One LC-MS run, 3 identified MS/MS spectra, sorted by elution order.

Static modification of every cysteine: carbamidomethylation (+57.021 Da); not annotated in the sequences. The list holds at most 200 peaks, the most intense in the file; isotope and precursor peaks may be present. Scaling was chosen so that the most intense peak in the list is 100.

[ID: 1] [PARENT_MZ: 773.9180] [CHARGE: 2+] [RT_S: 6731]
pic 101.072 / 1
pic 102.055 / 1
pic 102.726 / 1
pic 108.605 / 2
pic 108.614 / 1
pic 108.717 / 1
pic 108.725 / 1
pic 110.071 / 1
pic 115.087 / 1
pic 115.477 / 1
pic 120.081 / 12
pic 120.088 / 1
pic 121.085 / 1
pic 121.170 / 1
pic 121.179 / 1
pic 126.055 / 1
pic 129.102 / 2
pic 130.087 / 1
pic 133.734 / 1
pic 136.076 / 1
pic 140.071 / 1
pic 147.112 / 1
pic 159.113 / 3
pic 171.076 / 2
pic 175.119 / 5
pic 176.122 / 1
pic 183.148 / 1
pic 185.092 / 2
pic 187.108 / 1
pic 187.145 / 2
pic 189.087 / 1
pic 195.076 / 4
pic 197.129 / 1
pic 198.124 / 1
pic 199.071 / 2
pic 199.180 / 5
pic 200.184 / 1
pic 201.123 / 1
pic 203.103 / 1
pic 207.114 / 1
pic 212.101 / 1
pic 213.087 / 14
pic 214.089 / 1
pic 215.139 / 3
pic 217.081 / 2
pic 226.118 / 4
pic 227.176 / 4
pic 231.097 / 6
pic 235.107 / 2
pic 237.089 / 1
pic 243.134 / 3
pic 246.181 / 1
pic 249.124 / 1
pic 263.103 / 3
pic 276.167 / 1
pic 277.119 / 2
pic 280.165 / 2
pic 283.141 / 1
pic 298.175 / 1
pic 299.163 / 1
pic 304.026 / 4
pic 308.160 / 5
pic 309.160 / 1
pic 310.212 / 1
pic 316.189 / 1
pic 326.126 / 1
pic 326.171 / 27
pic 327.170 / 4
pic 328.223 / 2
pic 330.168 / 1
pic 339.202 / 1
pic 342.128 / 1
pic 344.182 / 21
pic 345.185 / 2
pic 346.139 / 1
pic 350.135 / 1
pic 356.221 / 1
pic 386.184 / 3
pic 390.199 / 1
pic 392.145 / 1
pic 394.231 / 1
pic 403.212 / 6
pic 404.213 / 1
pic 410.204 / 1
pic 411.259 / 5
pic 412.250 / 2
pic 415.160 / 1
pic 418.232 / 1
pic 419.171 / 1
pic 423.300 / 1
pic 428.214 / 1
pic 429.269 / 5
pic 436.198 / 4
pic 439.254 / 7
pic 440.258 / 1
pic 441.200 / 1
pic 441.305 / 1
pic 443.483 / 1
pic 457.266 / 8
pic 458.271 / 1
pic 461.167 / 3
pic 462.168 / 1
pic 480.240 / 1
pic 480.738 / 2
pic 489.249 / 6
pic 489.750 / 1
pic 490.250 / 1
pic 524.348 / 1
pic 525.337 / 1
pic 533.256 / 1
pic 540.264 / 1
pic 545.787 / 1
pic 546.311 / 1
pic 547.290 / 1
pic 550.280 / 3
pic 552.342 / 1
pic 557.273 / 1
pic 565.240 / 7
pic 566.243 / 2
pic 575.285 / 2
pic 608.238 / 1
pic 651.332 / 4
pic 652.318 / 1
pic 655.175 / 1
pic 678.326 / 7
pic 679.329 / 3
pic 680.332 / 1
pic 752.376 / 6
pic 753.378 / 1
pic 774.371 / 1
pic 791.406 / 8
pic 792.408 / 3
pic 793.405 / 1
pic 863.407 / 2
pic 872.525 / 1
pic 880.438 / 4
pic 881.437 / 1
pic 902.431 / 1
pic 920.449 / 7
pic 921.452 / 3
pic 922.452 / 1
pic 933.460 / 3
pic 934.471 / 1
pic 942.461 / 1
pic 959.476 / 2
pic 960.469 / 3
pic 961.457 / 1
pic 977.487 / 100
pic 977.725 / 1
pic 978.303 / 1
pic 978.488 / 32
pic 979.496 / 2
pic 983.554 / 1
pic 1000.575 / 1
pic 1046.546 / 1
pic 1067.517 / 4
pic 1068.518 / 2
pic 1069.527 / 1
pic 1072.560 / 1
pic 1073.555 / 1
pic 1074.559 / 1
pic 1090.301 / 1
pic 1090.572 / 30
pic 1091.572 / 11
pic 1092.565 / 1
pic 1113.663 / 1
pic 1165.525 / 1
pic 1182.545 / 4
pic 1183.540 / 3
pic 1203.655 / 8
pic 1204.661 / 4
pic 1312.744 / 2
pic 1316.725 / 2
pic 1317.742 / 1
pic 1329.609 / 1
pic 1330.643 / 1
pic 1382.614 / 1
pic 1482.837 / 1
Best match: ETLILPQTTFPMR 0.99
Annotated peaks: 977.487 y(8)+ | 978.488 y(8)+ M+1 | 1090.572 y(9)+ | 326.171 b(3)-H2O+ | 344.182 b(3)+ | 213.087 b(2)-H2O+ | 120.081 immonium F | 1091.572 y(9)+ M+1 | 457.266 b(4)+ | 1203.655 y(10)+ | 439.254 b(4)-H2O+ | 752.376 y(6)+ | 403.212 y(3)+ | 489.249 y(8)++ | 231.097 b(2)+ | 429.269 a(4)+ | 199.180 int. LI-CO | 175.119 y(1)+ | 227.176 int. LI | 880.438 y(7)+ | 651.332 y(5)+ | 226.118 int. PQ | 1204.661 y(10)+ M+1 | 386.184 y(3)-NH3+ | 215.139 int. TL | 960.469 y(8)-NH3+ | 550.280 y(4)+ | 345.185 b(3)+ M+1 | 328.223 int. TLI | 979.496 y(8)+ M+2 | 959.476 y(8)-H2O+ | 480.738 y(8)-NH3++ | 575.285 int. PQTTF | 187.145 int. TL-CO | 863.407 y(7)-NH3+ | 480.240 y(8)-H2O++ | 203.103 a(2)+ | 440.258 b(4)-H2O+ M+1 | 753.378 y(6)+ M+1 | 198.124 int. PQ-CO | 881.437 y(7)+ M+1 | 489.750 y(8)++ M+1 | 458.271 b(4)+ M+1 | 102.055 a(1)+ | 428.214 int. PQTT | 441.305 int. TLIL | 214.089 b(2)-H2O+ M+1 | 197.129 int. TL-H2O | 533.256 y(4)-NH3+ | 545.787 y(9)++ | 249.124 int. TF | 552.342 b(5)-H2O+ | 121.085 immonium F M+1 | 1072.560 y(9)-H2O+ | 339.202 int. LPQ | 200.184 int. LI-CO M+1 | 404.213 y(3)+ M+1 | 490.250 y(8)++ M+2 | 316.189 a(3)+ | 310.212 int. TLI-H2O | 176.122 y(1)+ M+1 | 101.072 immonium Q
Likely co-fragmented peptide: ESFDFELIECTR (2+), giving 217.081 b(2)+ | 276.167 y(2)+ | 436.198 y(3)+ | 565.240 y(4)+ | 678.326 y(5)+ | 791.406 y(6)+ | 920.449 y(7)+ | 1067.517 y(8)+ | 1182.545 y(9)+ | 1329.609 y(10)+

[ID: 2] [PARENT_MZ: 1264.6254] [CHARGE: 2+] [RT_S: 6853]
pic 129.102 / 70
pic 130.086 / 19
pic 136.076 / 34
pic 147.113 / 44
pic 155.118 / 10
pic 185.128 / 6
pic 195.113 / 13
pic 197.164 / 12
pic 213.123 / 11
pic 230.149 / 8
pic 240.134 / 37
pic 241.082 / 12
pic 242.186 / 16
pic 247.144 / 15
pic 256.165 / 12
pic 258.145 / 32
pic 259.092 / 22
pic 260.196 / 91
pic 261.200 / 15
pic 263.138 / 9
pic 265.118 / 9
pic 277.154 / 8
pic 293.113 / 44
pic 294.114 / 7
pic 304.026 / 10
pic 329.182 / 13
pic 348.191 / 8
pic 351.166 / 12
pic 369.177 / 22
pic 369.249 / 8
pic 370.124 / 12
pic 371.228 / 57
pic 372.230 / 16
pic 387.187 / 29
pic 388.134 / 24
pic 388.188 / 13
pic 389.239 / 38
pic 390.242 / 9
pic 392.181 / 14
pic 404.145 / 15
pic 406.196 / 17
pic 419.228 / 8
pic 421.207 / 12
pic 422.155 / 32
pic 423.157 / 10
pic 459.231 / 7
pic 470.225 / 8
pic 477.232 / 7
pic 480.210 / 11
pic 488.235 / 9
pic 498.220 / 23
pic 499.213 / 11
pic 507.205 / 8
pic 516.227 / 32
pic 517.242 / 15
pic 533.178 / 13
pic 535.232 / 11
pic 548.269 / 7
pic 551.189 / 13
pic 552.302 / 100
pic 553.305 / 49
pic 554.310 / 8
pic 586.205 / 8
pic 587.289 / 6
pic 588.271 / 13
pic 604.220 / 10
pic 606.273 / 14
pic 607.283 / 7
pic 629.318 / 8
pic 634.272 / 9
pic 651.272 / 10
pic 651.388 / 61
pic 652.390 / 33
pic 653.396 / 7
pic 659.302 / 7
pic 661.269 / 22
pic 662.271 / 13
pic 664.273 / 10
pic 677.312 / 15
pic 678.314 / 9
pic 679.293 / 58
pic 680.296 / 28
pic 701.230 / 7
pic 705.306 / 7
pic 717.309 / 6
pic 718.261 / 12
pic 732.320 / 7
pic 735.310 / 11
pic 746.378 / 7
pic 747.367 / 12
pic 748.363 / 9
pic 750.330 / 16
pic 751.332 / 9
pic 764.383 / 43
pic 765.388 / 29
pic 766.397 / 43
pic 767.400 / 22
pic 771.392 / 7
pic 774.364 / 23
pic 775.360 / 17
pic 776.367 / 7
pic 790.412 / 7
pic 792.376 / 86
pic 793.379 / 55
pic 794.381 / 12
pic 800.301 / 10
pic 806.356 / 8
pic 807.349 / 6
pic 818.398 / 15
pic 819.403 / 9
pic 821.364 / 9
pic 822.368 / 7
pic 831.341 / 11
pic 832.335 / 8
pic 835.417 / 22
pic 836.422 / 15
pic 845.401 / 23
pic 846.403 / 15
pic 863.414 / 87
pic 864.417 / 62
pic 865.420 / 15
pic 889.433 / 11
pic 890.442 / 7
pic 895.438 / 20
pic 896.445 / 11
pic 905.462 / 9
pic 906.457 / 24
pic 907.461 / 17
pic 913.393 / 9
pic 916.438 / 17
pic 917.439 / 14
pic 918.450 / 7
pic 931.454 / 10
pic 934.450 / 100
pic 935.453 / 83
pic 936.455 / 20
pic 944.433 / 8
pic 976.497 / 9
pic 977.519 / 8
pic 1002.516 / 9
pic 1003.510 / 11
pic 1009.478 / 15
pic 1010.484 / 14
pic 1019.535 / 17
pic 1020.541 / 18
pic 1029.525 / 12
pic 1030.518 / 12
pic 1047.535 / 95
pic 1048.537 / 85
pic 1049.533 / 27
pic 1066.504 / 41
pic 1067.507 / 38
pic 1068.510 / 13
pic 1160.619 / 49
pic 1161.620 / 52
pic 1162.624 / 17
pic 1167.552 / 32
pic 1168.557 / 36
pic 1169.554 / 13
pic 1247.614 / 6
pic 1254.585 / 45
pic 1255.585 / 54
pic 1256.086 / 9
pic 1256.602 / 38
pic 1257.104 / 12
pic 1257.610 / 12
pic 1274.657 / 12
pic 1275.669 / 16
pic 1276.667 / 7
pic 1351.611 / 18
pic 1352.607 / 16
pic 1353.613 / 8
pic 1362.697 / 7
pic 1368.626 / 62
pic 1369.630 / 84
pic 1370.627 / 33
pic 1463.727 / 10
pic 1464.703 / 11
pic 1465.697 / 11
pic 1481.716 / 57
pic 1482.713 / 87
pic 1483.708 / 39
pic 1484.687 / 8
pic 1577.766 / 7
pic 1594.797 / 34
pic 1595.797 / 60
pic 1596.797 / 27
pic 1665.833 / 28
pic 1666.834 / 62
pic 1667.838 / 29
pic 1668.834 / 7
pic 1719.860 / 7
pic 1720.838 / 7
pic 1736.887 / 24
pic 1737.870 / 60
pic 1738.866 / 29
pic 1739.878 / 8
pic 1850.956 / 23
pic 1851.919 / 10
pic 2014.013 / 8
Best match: KEEEYLAALLNSTGNEDVYELK 0.98
Annotated peaks: 934.450 b(8)+ | 552.302 y(4)+ | 1047.535 b(9)+ | 260.196 y(2)+ | 863.414 b(7)+ | 1482.713 y(13)+ M+1 | 792.376 b(6)+ | 1048.537 b(9)+ M+1 | 1369.630 y(12)+ M+1 | 935.453 b(8)+ M+1 | 129.102 y(1)-H2O+ | 864.417 b(7)+ M+1 | 1368.626 y(12)+ | 1595.797 y(14)+ M+1 | 679.293 b(5)+ | 371.228 y(3)-H2O+ | 1481.716 y(13)+ | 793.379 b(6)+ M+1 | 1255.585 y(11)+ M+1 | 1161.620 b(10)+ M+1 | 1160.619 b(10)+ | 553.305 y(4)+ M+1 | 1254.585 y(11)+ | 293.113 int. EY | 147.113 y(1)+ | 764.383 a(6)+ | 766.397 y(6)+ | 1066.504 y(9)+ | 1483.708 y(13)+ M+2 | 389.239 y(3)+ | 1067.507 y(9)+ M+1 | 240.134 b(2)-H2O+ | 1168.557 y(10)+ M+1 | 136.076 immonium Y | 1594.797 y(14)+ | 1370.627 y(12)+ M+2 | 1167.552 y(10)+ | 258.145 b(2)+ | 516.227 b(4)+ | 422.155 int. EEY | 387.187 b(3)+ | 765.388 a(6)+ M+1 | 680.296 b(5)+ M+1 | 1665.833 y(15)+ | 1049.533 b(9)+ M+2 | 1596.797 y(14)+ M+2 | 388.134 int. EEE | 906.457 a(8)+ | 774.364 b(6)-H2O+ | 845.401 b(7)-H2O+ | 498.220 b(4)-H2O+ | 835.417 a(7)+ | 259.092 int. EE | 767.400 y(6)+ M+1 | 369.177 b(3)-H2O+ | 936.455 b(8)+ M+2 | 895.438 y(7)+ | 130.086 y(1)-NH3+ | 1351.611 y(12)-NH3+ | 1020.541 a(9)+ M+1 | 907.461 a(8)+ M+1 | 775.360 b(6)-H2O+ M+1 | 1019.535 a(9)+ | 1162.624 b(10)+ M+2 | 916.438 b(8)-H2O+ | 406.196 int. EYL | 242.186 y(2)-H2O+ | 1275.669 b(11)+ M+1 | 372.230 y(3)-H2O+ M+1 | 1352.607 y(12)-NH3+ M+1 | 836.422 a(7)+ M+1 | 865.420 b(7)+ M+2 | 261.200 y(2)+ M+1 | 846.403 b(7)-H2O+ M+1 | 1009.478 y(8)+ | 404.145 int. EEY-H2O | 917.439 b(8)-H2O+ M+1 | 1010.484 y(8)+ M+1 | 392.181 int. VYE | 1169.554 y(10)+ M+2 | 388.188 int. EYL-H2O | 1068.510 y(9)+ M+2 | 1030.518 b(9)-NH3+ | 241.082 int. EE-H2O | 1274.657 b(11)+ | 256.165 int. LAA | 370.124 int. EEE-H2O | 1029.525 b(9)-H2O+ | 794.381 b(6)+ M+2 | 896.445 y(7)+ M+1 | 423.157 int. EEY M+1 | 488.235 a(4)+ | 390.242 y(3)+ M+1 | 265.118 int. EY-CO | 263.138 int. VY | 629.318 b(11)-NH3++ | 369.249 int. LAAL | 230.149 a(2)+ | 419.228 int. YLAA | 554.310 y(4)+ M+2 | 277.154 int. YL | 1353.613 y(12)-NH3+ M+2 | 348.191 int. YLA | 507.205 int. EDVY | 1577.766 y(14)-NH3+ | 294.114 int. EY M+1 | 477.232 int. EYLA | 776.367 b(6)-H2O+ M+2 | 1276.667 b(11)+ M+2 | 918.450 b(8)-H2O+ M+2 | 185.128 int. LA

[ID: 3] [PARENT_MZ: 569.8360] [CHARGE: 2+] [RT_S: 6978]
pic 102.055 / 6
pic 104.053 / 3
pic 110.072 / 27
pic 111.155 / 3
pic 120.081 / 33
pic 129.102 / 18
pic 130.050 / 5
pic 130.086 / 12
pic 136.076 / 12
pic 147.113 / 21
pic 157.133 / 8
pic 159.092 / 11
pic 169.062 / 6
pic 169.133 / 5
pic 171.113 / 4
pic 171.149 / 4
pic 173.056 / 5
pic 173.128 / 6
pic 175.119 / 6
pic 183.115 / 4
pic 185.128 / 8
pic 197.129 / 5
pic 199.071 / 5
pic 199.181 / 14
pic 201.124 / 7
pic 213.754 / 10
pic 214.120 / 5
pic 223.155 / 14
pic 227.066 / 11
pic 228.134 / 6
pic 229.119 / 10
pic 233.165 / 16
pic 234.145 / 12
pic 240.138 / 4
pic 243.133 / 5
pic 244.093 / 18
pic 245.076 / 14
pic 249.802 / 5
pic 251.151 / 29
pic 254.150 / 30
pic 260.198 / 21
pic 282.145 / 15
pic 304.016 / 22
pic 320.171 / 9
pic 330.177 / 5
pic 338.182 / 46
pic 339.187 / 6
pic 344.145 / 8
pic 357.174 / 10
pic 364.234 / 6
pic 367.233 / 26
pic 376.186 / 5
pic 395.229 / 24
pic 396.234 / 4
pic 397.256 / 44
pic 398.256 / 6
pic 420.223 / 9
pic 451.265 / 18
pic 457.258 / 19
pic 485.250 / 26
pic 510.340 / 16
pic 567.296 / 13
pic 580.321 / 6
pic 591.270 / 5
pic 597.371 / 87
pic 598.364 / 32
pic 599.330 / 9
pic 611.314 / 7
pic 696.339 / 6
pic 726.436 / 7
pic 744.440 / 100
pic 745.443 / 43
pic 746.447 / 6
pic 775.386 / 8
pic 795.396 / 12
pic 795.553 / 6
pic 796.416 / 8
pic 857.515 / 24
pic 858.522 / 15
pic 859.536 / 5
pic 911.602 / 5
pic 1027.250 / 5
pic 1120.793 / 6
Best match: (pyro)-QGILFSLHLK 0.99
Annotated peaks: 744.440 y(6)+ | 597.371 y(5)+ | 338.182 int. SLH | 397.256 y(3)+ | 745.443 y(6)+ M+1 | 120.081 immonium F | 254.150 a(3)+ | 251.151 int. LH | 110.072 immonium H | 485.250 int. FSLH | 367.233 a(4)+ | 395.229 b(4)+ | 260.198 y(2)+ | 147.113 y(1)+ | 451.265 int. SLHL | 129.102 y(1)-H2O+ | 510.340 y(4)+ | 282.145 b(3)+ | 223.155 int. LH-CO | 130.086 y(1)-NH3+ | 320.171 int. SLH-H2O | 201.124 int. SL | 726.436 y(6)-H2O+ | 611.314 b(6)-H2O+ | 169.062 b(2)+ | 746.447 y(6)+ M+2 | 364.234 int. LHL | 339.187 int. SLH M+1 | 173.128 int. SL-CO | 396.234 b(4)+ M+1 | 171.113 int. GI

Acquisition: Sample source (organism): Helicobacter cinaedi CCUG 18818 = ATCC BAA-847. Proteome of Helicobacter cinaedi strain BAA-847 was profiled under standard culture conditions and after 24 h infection of M1-type macrophages derived from donor blood, to find proteins linked to pathogenicity and foam cell formation. Bacterial cells lysed in SDS/urea, reduced with DTT, alkylated with iodoacetamide, trypsin digested, StageTip desalted; nanoLC on 50 cm C18 column, Q Exactive HF-X DDA top-15 HCD; Mascot and X! Tandem search. Experimental condition: strain: ATCC BAA-847. Enzyme: trypsin.